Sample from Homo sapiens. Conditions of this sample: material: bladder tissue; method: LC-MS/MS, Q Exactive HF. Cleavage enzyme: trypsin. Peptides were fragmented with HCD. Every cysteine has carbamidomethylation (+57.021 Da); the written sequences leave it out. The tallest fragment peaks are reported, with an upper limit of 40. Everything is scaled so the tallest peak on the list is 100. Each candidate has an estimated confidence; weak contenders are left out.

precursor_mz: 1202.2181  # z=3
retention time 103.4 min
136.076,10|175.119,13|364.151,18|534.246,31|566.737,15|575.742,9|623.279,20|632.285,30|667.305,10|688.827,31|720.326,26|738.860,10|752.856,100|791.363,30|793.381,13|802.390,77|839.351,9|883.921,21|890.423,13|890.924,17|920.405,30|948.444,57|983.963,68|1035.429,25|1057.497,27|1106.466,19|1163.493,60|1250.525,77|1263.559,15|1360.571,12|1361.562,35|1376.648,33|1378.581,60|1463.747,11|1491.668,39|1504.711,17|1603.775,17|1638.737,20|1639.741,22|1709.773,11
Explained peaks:
y1 175.119
y4 534.246
y5 720.326
y6 791.363
y7 920.405
y8 1035.429
y9 1106.466
y10 1163.493
y11 1250.525
y12 1378.581
y13 1491.668
y14 1638.737
y15 1709.773
b6 667.305
b8 839.351
b11(2+) 575.742
b12 1263.559
b12(2+) 632.285
b13 1376.648
b13(2+) 688.827
b14 1504.711
b14(2+) 752.856
b15 1603.775
b15(2+) 802.390
b16(2+) 883.921
b17(2+) 948.444
b18(2+) 983.963
b19(2+) 1057.497
y12-H2O 1360.571
y12-NH3 1361.562
b11-H2O(2+) 566.737
b12-H2O(2+) 623.279
b15-H2O(2+) 793.381
int(YEA) 364.151
imm(Y) 136.076
y14 M+1 1639.741
Leading candidate: ALEHTDGDHSSLIQVYEAFIQSGADEAWCQAR
Estimated confidence: 0.99
Competing matches: none found
Mods: only the fixed ones | Formula: C155H230N44O54S | Theoretical neutral mass: 3603.6325 Da | Explained intensity: 96% | Protein match: ATP-dependent RNA helicase homolog DQX1 (DQX1, Q8TE96) | Protein's organism: Homo sapiens | Neutral mass: 3603.632 Da | Stretches of unproven order: A1-D6, G7-D8, H9-S11, C29-A31